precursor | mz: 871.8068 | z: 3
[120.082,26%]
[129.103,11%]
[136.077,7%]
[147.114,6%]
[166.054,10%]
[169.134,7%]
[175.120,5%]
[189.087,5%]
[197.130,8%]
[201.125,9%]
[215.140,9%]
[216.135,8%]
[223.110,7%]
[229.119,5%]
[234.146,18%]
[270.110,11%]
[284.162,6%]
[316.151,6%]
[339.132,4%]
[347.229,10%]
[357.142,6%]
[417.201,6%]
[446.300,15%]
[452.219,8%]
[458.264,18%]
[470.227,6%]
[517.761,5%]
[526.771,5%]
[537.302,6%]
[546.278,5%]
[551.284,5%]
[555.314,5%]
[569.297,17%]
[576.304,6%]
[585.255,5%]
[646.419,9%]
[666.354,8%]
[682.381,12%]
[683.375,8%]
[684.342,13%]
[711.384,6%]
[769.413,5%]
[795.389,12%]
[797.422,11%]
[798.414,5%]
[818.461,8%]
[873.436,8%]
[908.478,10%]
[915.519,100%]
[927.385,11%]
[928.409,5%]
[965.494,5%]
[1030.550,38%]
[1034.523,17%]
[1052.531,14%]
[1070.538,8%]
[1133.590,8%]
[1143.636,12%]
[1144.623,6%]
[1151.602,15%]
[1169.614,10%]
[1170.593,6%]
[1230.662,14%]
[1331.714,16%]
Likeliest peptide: EPSKLEELGSVLTSLDPGDSIVISK
Conf.: very high
Modified residues: none
Calculated monoisotopic mass: 2612.3796 Da
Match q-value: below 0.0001
Observed mass: 2612.399 Da
Labelled peaks:
915.519	y9+
1030.550	y10+
234.146	y2+
458.264	y9++
569.297	PGDSIV internal
1331.714	y13+
1151.602	b11-H2O+
446.300	y4+
1230.662	y12+
1052.531	b10-H2O+
795.389	b7-H2O+
1143.636	y11+
129.103	y1-H2O+
270.110	DPG internal
347.229	y3+
1169.614	b11+
908.478	b8-H2O+
646.419	y6+
215.140	y4-NH3++
201.125	SL internal
1070.538	b10+
683.375	b13-H2O++
818.461	y8+
216.135	y2-H2O+
666.354	y13++
470.227	PGDSI internal
147.114	y1+
357.142	PGDS internal
537.302	b5-H2O+
417.201	TSLD internal
316.151	SLD internal
576.304	b11-H2O++
526.771	b10-H2O++
189.087	TS internal
229.119	LD internal
555.314	b5+
965.494	b9-H2O+

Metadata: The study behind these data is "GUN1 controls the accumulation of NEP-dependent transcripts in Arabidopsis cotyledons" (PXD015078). The sample was prepared from Arabidopsis thaliana. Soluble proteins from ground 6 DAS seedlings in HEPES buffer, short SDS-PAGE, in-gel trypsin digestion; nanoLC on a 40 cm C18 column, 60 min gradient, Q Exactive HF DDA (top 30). Protease for the digest: trypsin.